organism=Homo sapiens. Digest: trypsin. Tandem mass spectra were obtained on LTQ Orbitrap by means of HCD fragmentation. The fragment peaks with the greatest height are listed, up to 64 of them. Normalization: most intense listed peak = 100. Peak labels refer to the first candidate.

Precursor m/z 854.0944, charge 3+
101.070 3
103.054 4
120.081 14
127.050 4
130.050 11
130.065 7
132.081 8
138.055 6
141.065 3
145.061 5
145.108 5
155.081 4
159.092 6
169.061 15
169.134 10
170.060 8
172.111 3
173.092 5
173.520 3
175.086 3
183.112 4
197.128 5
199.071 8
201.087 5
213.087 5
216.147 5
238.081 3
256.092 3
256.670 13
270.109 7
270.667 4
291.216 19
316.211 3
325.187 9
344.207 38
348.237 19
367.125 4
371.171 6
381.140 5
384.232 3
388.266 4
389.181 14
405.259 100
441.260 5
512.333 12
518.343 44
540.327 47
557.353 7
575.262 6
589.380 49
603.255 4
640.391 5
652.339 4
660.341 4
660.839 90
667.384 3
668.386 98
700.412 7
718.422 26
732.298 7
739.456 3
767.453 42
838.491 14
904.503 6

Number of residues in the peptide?
22 residues long.

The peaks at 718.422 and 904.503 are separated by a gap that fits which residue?
Between the peaks lies a gap of 186.081, matching tryptophan (W), for which the residue mass is 186.079.

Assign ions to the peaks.
291.216 [y1 +K[+144.1021]], 348.237 [y2 +G], 405.259 [y3 +G], 518.343 [y4 +L], 589.380 [y5 +A], 718.422 [y6 +E], 904.503 [y7 +W], 660.839 [y11(2+)], 216.147 [b1 +[+144.1021]-A], 344.207 [b2 +Q], 441.260 [b3 +P], 540.327 [b4 +V], 668.386 [b5 +Q], 767.453 [b6 +V], 838.491 [b7 +A], 700.412 [y6-H2O], 316.211 [a2], 512.333 [a4], 640.391 [a5], 739.456 [a6], 127.050 [internal-GS-H2O], 145.061 [internal-GS], 169.134 [internal-PV-CO], 173.092 [internal-AE-CO], 197.128 [internal-PV], 201.087 [internal-AE], 213.087 [internal-PD], 270.109 [internal-PDG], 325.187 [internal-QPV], 603.255 [internal-PDGFW], 732.298 [internal-PDGFWE], 101.070 [Imm-Q], 120.081 [Imm-F], 159.092 [Imm-W], 145.108 [intact tag]

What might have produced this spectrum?
[+144.1021]-AQPVQVAEGSEPDGFWEALGGK[+144.1021]
Posterior probability: 90%

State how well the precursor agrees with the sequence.
Calculated m/z 854.1022 implies an error of -9.2 ppm.

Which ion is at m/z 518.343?
The signal at m/z 518.343 corresponds to y4, namely the last 4 residues (LGGK), charge 1+.

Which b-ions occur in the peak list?
b1, b2, b3, b4, b5, b6 and b7.